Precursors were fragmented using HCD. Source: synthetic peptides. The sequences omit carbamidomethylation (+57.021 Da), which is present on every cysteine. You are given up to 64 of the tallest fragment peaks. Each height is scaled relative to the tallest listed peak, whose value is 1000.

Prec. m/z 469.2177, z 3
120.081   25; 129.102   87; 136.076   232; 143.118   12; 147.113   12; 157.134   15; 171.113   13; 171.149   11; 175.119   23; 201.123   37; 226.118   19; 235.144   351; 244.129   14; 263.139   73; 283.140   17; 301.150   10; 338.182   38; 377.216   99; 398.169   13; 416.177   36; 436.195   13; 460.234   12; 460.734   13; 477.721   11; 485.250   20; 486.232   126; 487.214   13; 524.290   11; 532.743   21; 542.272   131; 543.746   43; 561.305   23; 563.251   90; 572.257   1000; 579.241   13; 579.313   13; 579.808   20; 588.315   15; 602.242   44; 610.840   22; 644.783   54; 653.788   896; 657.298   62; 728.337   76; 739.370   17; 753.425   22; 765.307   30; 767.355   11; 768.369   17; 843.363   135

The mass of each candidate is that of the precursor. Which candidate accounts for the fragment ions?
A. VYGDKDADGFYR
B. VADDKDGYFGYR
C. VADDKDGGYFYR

A
Matches among the b and y ions: 12 for A, 5 for B and 5 for C.

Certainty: 0.99
What each peak is: {"120.081": "Imm-F", "136.076": "Imm-Y", "175.119": "y1", "235.144": "a2", "244.129": "DK internal", "263.139": "b2", "301.150": "GDK internal", "338.182": "y2", "416.177": "GDKD internal", "436.195": "y11(3+)", "477.721": "y8-NH3(2+)", "485.250": "y3", "486.232": "y8(2+)", "542.272": "y4", "543.746": "y9(2+)", "563.251": "y10-H2O(2+)", "572.257": "y10(2+)", "644.783": "y11-H2O(2+)", "653.788": "y11(2+)", "657.298": "y5", "728.337": "y6", "843.363": "y7"}